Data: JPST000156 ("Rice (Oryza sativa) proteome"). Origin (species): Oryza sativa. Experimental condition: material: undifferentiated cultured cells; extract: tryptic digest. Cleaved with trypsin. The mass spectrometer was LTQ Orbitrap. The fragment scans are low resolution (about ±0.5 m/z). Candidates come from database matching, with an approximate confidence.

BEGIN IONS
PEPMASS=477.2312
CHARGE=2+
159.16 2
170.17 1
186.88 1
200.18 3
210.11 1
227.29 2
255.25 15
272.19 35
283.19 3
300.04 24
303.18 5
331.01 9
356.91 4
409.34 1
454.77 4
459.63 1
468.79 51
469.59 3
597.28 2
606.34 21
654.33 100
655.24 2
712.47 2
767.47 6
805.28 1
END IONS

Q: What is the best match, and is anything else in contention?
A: WLGGMFDK (prob. 99%)

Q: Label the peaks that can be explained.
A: y6 = 654.33, a2 = 272.19, b2 = 300.04, y7 = 767.47, b2-NH3 = 283.19, y5 = 597.28, y6 M+1 = 655.24

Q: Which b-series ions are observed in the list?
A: b2.

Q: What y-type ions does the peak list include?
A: y5, y6 and y7.

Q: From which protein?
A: Acetyl-CoA carboxylase 2 (ACC2, B9FK36), residues 1942 to 1949.

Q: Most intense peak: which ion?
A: The peak at m/z 654.33 is assigned to y6, which represents the last 6 residues (GGMFDK), charge 1+.